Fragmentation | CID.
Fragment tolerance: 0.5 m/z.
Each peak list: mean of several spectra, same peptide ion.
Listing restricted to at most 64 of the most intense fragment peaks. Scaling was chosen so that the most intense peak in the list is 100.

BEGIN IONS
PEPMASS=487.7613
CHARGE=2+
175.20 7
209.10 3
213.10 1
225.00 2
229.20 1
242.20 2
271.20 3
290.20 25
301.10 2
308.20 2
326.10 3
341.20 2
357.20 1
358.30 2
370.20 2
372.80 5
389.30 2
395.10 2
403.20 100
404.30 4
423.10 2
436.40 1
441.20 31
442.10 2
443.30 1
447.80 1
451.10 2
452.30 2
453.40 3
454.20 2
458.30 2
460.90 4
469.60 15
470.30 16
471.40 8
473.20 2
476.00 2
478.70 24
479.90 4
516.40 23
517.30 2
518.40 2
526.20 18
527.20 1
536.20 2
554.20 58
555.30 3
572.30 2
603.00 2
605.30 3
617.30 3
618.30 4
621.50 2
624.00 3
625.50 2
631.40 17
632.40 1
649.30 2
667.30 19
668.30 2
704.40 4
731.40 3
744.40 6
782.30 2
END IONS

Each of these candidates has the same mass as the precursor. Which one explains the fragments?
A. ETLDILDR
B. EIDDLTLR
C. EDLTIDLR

Answer: A, ETLDILDR.

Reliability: firm
Matched peaks:
y1	175.20
y2	290.20
y3	403.20
y4	516.40
y5	631.40
y6	744.40
y6 2+	372.80
b5	572.30
b4-H2O	441.20
b6-H2O	667.30
precursor-H2O 2+	478.70
y3 isotope	404.30
b4-H2O isotope	442.10
y4 isotope	517.30
y5 isotope	632.40
b6-H2O isotope	668.30